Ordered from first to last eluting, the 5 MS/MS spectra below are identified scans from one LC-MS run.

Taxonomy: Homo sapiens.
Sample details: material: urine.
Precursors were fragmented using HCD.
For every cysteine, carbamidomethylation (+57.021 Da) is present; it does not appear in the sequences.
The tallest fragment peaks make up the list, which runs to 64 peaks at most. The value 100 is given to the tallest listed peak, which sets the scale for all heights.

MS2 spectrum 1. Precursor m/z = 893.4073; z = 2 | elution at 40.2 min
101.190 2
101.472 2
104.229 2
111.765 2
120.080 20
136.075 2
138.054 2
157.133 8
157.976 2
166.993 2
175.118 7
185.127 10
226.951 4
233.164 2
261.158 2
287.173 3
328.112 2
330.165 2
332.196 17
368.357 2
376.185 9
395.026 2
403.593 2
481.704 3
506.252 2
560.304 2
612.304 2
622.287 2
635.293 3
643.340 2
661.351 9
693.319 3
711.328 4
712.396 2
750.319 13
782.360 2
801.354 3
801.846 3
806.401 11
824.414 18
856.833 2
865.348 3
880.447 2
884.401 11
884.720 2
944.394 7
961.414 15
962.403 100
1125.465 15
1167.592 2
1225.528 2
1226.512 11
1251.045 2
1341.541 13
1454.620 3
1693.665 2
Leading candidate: AIFLDTYPN(deam)DETTER 0.99
From protein: Vesicular integral-membrane protein VIP36 (LMAN2, Q12907)
Identified fragments: 962.403: y8; 120.080: F immonium; 824.414: b7; 332.196: b3; 1125.465: y9; 750.319: y6; 1341.541: y11; 806.401: b7-18; 884.401: parent-18^2+; 1226.512: y10; 185.127: b2; 661.351: b6; 376.185: internal FLD; 157.133: a2; 944.394: y8-18; 175.118: y1; 635.293: y5; 481.704: y8^2+; 1454.620: y12; 865.348: y7; 801.354: y13^2+; 560.304: b5; 328.112: internal PN(deam)D; 643.340: b6-18; 261.158: internal IF; 233.164: internal IF-28; 506.252: y4; 136.075: Y immonium; 330.165: internal LDT

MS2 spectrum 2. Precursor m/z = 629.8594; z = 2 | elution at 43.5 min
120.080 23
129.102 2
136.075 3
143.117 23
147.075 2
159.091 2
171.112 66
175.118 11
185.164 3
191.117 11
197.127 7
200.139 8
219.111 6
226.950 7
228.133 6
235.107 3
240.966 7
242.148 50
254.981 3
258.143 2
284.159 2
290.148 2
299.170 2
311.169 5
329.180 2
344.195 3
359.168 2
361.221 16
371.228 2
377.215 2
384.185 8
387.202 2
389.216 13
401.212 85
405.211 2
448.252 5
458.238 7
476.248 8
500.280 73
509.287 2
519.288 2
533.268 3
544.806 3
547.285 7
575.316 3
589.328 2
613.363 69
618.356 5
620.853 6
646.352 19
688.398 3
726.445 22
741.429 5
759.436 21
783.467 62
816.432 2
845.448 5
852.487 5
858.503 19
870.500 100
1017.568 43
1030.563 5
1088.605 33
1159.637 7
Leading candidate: VAAFSGLIVPER 0.99
From protein: Attractin (ATRN, O75882)
Identified fragments: 870.500: y8; 401.212: y3; 500.280: y4; 613.363: y5; 171.112: b2; 783.467: y7; 242.148: b3; 1017.568: y9; 1088.605: y10; 143.117: a2; 120.080: F immonium; 726.445: y6; 759.436: b8; 646.352: b7; 858.503: b9; 361.221: a4; 389.216: b4; 191.117: internal AF-28; 175.118: y1; 476.248: b5; 384.185: y3-17; 1159.637: y11; 197.127: internal VP; 458.238: b5-18; 219.111: internal AF; 620.853: parent-18^2+; 448.252: a5; 618.356: a7; 741.429: b8-18; 852.487: y8-18; 533.268: b6; 544.806: y10^2+; 235.107: internal FS; 371.228: internal SGLI; 405.211: internal FSGL; 509.287: y9^2+; 290.148: internal AAF; 258.143: internal SGL

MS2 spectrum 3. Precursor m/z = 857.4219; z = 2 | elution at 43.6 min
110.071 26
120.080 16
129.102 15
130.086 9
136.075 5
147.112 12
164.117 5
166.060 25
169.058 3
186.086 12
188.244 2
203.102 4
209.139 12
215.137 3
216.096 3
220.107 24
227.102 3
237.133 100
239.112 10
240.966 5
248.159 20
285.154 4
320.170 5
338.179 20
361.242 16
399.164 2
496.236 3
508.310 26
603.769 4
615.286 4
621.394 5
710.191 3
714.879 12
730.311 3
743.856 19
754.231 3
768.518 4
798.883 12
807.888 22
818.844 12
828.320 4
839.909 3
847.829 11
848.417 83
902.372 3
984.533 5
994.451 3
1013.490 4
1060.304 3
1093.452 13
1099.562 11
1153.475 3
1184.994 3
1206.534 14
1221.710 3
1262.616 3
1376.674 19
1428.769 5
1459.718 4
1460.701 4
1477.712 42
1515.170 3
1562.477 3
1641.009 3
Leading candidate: VHTNYDEYAIFLTK 0.99
From protein: Protein AMBP (AMBP, P02760)
Identified fragments: 237.133: b2; 848.417: parent-18^2+; 1477.712: y12; 508.310: y4; 110.071: H immonium; 807.888: y13^2+; 248.159: y2; 338.179: b3; 1376.674: y11; 361.242: y3; 120.080: F immonium; 129.102: y1-18; 1206.534: b10; 1093.452: b9; 147.112: y1; 209.139: a2; 798.883: y13-18^2+; 1099.562: y9; 239.112: internal HT; 130.086: y1-17; 621.394: y5; 984.533: y8; 320.170: b3-18; 136.075: Y immonium; 615.286: b5; 603.769: b10^2+; 215.137: internal LT; 1262.616: y10; 730.311: b6; 216.096: internal TN

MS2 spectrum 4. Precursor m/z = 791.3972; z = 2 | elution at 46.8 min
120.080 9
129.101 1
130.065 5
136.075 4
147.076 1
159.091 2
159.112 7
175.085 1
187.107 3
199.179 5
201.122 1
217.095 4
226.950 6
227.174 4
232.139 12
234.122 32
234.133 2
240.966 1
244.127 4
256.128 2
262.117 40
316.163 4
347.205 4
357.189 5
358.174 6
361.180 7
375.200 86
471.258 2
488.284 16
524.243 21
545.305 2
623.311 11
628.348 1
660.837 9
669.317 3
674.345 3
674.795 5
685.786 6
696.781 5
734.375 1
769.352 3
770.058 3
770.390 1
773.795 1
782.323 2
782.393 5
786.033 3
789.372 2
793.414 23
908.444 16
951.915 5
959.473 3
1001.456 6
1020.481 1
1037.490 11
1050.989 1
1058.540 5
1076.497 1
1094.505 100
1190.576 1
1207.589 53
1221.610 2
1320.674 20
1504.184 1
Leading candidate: NFLIGEDGLVYEGR 0.99
From protein: Peptidoglycan recognition protein 1 (PGLYRP1, O75594)
Identified fragments: 1094.505: y10; 375.200: b3; 1207.589: y11; 262.117: b2; 234.122: a2; 793.414: y7; 524.243: y4; 1320.674: y12; 908.444: y8; 488.284: b4; 232.139: y2; 623.311: y5; 1037.490: y9; 120.080: F immonium; 660.837: y12^2+; 361.180: y3; 358.174: b3-17; 782.393: parent-18^2+; 357.189: b3-18; 199.179: internal LI-28; 1058.540: b10; 136.075: Y immonium; 347.205: a3; 227.174: internal LI; 959.473: b9; 674.345: b6; 1221.610: b11; 789.372: b7; 471.258: b4-17; 545.305: b5; 1076.497: y10-18; 734.375: y13^2+

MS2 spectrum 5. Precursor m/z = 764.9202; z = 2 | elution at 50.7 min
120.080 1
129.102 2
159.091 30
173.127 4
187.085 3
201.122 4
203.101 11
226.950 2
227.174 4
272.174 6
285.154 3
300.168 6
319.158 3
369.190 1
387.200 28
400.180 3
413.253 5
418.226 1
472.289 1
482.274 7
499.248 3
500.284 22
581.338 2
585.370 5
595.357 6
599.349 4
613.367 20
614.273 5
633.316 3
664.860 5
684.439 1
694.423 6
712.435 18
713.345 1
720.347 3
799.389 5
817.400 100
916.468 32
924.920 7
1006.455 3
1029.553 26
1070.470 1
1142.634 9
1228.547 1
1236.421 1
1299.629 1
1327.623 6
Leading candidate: SLWILVPSSQVDGK 0.99
From protein: Poliovirus receptor (PVR, P15151)
Identified fragments: 817.400: y8; 916.468: y9; 159.091: W immonium; 387.200: b3; 1029.553: y10; 500.284: b4; 613.367: b5; 712.435: b6; 1142.634: y11; 482.274: b4-18; 595.357: b5-18; 300.168: internal LW; 694.423: b6-18; 272.174: internal LW-28; 614.273: internal PSSQVD; 585.370: a5; 664.860: y12^2+; 413.253: internal LWI; 799.389: y8-18; 227.174: internal IL; 201.122: b2; 173.127: a2; 319.158: y3; 400.180: internal PSSQ; 499.248: internal PSSQV; 633.316: y6; 720.347: y7; 129.102: y1-18; 418.226: y4; 472.289: a4; 369.190: b3-18; 684.439: a6